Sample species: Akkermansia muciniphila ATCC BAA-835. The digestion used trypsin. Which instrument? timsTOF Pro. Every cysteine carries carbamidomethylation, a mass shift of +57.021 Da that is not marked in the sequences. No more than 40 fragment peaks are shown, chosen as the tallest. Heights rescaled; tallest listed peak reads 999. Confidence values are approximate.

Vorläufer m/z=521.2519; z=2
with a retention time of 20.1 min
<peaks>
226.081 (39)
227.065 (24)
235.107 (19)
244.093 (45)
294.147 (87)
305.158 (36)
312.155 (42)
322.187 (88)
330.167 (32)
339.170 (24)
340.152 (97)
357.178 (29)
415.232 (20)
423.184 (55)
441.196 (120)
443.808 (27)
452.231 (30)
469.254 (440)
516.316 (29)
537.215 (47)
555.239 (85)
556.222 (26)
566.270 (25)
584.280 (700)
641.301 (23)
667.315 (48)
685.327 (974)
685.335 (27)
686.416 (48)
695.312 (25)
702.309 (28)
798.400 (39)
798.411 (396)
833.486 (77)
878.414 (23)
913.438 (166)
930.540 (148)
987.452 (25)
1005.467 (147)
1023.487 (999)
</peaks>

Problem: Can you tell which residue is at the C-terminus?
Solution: R, that is, arginine.

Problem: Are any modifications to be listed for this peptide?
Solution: No modification to report.

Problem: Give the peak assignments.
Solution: [(226.081, "b2-H2O"), (227.065, "b2-NH3"), (244.093, "b2"), (305.158, "y2-NH3"), (312.155, "int(DLT-H2O)"), (322.187, "y2"), (330.167, "int(DLT)"), (340.152, "b3-NH3"), (357.178, "b3"), (441.196, "b4-NH3"), (452.231, "y3-NH3"), (469.254, "y3"), (555.239, "b5-H2O"), (556.222, "b5-NH3"), (566.270, "y4-H2O"), (584.280, "y4"), (667.315, "y5-H2O"), (685.327, "y5"), (702.309, "b6-H2O"), (798.411, "y6"), (913.438, "y7")]

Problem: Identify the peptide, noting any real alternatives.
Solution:
1. QDLTDFFR - 0.99

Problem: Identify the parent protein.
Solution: Putative lipoprotein (Amuc_2001, B2UP41), residues 528 to 535.